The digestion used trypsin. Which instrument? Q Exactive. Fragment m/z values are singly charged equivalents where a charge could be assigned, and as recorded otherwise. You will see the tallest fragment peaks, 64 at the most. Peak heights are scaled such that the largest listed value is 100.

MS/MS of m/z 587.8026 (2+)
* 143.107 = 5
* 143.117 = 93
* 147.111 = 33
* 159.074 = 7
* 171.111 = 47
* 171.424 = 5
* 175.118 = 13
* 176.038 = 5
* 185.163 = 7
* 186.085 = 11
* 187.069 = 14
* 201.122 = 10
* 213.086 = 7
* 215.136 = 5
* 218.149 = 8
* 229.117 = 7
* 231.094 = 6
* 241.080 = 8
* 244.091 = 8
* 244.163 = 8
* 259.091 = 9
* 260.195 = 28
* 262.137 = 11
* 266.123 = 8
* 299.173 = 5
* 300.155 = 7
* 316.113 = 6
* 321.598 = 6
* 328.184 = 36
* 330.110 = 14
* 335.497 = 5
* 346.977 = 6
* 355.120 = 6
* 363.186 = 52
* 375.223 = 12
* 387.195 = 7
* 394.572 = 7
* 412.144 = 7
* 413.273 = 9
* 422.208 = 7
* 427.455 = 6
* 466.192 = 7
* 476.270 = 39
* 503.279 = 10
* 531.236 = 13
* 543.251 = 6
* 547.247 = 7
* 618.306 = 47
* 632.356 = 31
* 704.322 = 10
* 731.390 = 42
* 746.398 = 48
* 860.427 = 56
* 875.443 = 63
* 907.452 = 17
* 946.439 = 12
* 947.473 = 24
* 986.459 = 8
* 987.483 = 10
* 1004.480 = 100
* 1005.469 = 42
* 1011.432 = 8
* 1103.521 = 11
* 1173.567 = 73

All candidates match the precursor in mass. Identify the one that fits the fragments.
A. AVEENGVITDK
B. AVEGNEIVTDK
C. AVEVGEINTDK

Chosen: A (AVEENGVITDK).

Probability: 99%
Peaks accounted for: 147.111 = y1, 262.137 = y2, 363.186 = y3, 476.270 = y4, 632.356 = y6, 746.398 = y7, 875.443 = y8, 1004.480 = y9, 171.111 = b2, 300.155 = b3, 986.459 = y9-H2O, 143.117 = a2, 201.122 = int VE-CO, 215.136 = int IT, 229.117 = int VE, 231.094 = int EE-CO, 241.080 = int EE-H2O, 244.091 = int EN, 259.091 = int EE